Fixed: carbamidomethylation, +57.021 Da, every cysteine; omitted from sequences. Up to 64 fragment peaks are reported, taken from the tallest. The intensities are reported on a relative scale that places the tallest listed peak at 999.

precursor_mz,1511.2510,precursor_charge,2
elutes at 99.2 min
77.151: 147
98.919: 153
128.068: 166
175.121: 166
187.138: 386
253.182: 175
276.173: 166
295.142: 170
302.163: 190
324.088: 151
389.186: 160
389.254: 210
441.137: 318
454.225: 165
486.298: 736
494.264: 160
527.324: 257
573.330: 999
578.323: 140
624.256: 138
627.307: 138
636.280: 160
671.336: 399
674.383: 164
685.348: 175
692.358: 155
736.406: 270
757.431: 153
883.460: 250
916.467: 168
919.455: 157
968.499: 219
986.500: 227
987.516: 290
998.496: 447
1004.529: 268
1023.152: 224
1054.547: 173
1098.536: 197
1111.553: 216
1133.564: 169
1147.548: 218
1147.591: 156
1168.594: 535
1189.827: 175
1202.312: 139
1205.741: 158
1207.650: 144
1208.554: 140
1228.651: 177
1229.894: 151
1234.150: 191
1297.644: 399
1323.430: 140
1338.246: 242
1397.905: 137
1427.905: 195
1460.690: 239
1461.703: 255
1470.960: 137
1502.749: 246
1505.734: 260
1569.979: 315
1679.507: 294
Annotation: 175.121: y1, 389.254: y3, 486.298: y4, 573.330: y5, 736.406: y6, 883.460: y7, 998.496: y8, 1168.594: y10, 1297.644: y11, 1460.690: y12, 1004.529: b10, 1133.564: b11, 671.336: b7-18, 986.500: b10-18, 987.516: b10-17, 1228.651: b12-18, 1502.749: parent-17(2+), 1461.703: y12 M+1
Candidates, best first:
#1 TLSSTAQTTIEIDSLYEGIDFYSPITR, probability 90%
Chemical formula: C134H209N31O48
Precursor error: +0.3 ppm
Matched intensity: 42%
Backbone bonds with an ion: 12 of 26
Protein match: Heat shock 70 kDa protein 4 (L484_026318, W9R8D4)
Residues: 279-305
Order not shown by the fragments: T1-I10, I12-L15, G18-I19, I25-T26

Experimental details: The sample was obtained from Morus alba. Recorded for this sample: material: suspension culture cells; extract: total protein, phenol extraction, tryptic digest; treatment: control (unelicited); time: 72 h. Protein cleavage by trypsin. These are CID spectra acquired on 6550 iFunnel Q-TOF LC/MS.